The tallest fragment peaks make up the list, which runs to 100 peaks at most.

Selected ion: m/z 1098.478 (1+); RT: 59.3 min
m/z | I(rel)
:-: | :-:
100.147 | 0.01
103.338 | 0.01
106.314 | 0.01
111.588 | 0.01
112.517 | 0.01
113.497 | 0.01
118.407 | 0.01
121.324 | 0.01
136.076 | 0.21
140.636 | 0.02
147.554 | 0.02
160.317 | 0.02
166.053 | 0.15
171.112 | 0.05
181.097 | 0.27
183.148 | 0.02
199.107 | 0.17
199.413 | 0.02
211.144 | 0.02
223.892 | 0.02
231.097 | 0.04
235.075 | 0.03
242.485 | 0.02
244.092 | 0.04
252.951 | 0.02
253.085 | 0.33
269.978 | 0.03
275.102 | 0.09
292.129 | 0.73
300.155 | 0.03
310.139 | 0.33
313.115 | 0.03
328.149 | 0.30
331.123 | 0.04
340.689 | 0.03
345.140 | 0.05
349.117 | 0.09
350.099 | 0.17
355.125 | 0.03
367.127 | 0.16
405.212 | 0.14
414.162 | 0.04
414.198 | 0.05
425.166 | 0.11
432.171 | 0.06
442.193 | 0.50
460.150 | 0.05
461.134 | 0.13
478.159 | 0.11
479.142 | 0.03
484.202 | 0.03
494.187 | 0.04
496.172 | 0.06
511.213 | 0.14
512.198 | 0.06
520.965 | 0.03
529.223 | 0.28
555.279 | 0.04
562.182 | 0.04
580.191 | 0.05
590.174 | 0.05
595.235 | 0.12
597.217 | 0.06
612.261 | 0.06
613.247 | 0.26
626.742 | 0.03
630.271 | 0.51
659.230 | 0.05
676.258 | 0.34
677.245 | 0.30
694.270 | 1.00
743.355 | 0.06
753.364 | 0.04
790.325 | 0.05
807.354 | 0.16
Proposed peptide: YQIPTENSM(+15.99) - 0.99
Formula: C46H71N11O18S; Share of listed intensity explained: 77%; From protein: Desmoglein-2 (DSG2, Q14126); Protein positions: 1061-1069; Species: Homo sapiens; Observed mass: 1097.471 Da; Residues whose order the peaks leave open: Y1-Q2
Matched peaks: 136.08 is Y immonium | 166.05 is y1 | 171.11 is int PT-CO | 181.10 is int PT-H2O | 183.15 is int IP-CO | 199.11 is int PT | 211.14 is int IP | 231.10 is int TE | 235.08 is y2-H2O | 244.09 is int EN | 253.09 is y2 | 292.13 is b2 | 310.14 is int PTE-H2O | 313.12 is int ENS-H2O | 328.15 is int PTE | 331.12 is int ENS | 345.14 is int TEN | 349.12 is y3-H2O | 367.13 is y3 | 405.21 is b3 | 432.17 is y4-CH4SO | 442.19 is int PTEN | 478.16 is y4-H2O | 479.14 is y4-NH3 | 496.17 is y4 | 529.22 is int PTENS | 580.19 is y5-NH3 | 597.22 is y5 | 630.27 is y6-CH4SO | 676.26 is y6-H2O | 677.25 is y6-NH3 | 694.27 is y6 | 743.36 is y7-CH4SO | 790.33 is y7-NH3 | 807.35 is y7

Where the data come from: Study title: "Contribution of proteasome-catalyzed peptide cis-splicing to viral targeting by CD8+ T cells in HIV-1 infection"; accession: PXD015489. Sample: Homo sapiens. Cells lysed, HLA-I complexes immunoprecipitated with W6/32, peptides acid-eluted, RP-HPLC fractionated (odd/even pools without beta2-microglobulin), label-free LC-MS/MS on Orbitrap Fusion Lumos with de novo sequencing. The sample: strain: CD4.221 HLA-C*03:03 transfectant; material: B cell line cells; treatment: HIV-1 NL4-3 infection; extract: HLA class I-bound peptides (W6/32 immunoprecipitation). Data were acquired on peptides that had not been treated with a protease. What were the spectra measured on? Orbitrap Fusion Lumos.